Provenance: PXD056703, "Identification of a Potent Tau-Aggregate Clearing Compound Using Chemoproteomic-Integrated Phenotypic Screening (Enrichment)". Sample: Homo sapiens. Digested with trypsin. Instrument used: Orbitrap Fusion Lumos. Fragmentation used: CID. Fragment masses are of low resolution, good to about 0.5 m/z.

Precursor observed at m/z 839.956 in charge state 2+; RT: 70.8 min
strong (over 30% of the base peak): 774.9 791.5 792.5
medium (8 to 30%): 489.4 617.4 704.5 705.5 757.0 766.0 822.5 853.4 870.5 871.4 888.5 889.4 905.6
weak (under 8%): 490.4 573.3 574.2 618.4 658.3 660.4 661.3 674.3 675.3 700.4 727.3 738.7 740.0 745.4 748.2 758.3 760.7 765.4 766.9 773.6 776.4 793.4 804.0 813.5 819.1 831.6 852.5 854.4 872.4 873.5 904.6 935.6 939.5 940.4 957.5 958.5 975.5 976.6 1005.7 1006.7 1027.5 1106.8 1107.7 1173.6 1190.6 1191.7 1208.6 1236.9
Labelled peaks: 489.4 = y(2), 573.3 = b(5), 617.4 = y(3), 674.3 = b(6), 704.5 = y(4), 758.3 = b(7)-NH3, 791.5 = y(5), 870.5 = b(8)-H2O, 871.4 = b(8)-NH3, 872.4 = b(8)-NH3 13C, 888.5 = b(8), 904.6 = y(6), 957.5 = b(9)-H2O, 958.5 = b(9)-NH3, 975.5 = b(9), 1005.7 = y(7), 1106.8 = y(8), 1173.6 = b(11)-NH3, 1190.6 = b(11)
First choice: SNIEETTISSQK[TMT6plex]I - 99%
Molecular formula: C68[13C]4H124N17[15N]O27
Calculated mass: 1677.8988 Da
Intensity explained: 32%
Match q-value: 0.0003
Source protein: Alpha-internexin (INA, Q16352)
Position in protein: 487-499
Protein's organism: Homo sapiens
Observed mass: 1677.897 Da